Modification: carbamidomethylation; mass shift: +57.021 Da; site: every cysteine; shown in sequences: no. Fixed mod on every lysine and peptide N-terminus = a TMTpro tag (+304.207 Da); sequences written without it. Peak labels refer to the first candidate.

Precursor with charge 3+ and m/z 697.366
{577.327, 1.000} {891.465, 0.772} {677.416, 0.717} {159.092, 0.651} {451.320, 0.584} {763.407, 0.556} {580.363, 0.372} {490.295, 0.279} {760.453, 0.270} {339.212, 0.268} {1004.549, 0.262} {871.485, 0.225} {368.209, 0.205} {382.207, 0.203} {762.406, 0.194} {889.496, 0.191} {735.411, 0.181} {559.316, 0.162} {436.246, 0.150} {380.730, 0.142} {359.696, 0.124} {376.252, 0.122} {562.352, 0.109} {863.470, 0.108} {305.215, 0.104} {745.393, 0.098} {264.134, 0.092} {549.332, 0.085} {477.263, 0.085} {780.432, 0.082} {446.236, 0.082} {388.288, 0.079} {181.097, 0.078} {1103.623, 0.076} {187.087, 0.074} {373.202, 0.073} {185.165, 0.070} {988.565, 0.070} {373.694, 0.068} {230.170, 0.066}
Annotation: 451.32 y1 +K | 580.36 y2 +E | 677.42 y3 +P | 339.21 y3^2 | 376.25 b1 +A | 490.30 b2 +N | 577.33 b3 +S | 763.41 b4 +W | 891.47 b5 +Q | 1004.55 b6 +L | 1103.62 b7 +V | 562.35 y2-H2O | 760.45 y4-H3PO4 | 380.73 y4-H3PO4^2 | 889.50 y5-H3PO4 | 988.57 y6-H3PO4 | 559.32 b3-H2O | 745.39 b4-H2O | 549.33 a3 | 735.41 a4 | 863.47 a5 | 159.09 imm(W) | 305.22 intact tag
Best hit: ANSWQLVET[Phospho]PEK
ID confidence: 99%
PTMs: phosphorylation on T9
Cleavages seen: 10 of 11
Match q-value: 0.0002
From protein: Disks large-associated protein 4 (DLGAP4, Q9Y2H0)
Taxon: Homo sapiens
Precursor neutral mass: 2089.076 Da
Order taken from the database: E8-T9

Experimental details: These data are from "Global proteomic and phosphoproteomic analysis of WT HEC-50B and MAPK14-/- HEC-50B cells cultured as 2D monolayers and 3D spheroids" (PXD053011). Sample source (organism): Homo sapiens. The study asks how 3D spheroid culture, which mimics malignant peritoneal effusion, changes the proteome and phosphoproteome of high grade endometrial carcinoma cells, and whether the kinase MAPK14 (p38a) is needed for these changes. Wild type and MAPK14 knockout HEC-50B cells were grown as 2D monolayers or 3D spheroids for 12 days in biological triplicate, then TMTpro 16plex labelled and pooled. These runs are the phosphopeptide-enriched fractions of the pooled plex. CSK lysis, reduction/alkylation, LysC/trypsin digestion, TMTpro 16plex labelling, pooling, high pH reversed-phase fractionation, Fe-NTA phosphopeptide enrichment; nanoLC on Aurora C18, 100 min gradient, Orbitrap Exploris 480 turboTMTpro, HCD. Sample details: strain: HEC-50B; material: cells; time: 12 days culture; extract: phosphopeptides (Fe-NTA enrichment); mixed conditions: wild type and MAPK14 knockout, 2D monolayer and 3D spheroid; fraction: 3. Enzyme used for proteolysis: trypsin. The fragmentation method was HCD, and the measurements were made on Orbitrap Exploris 480.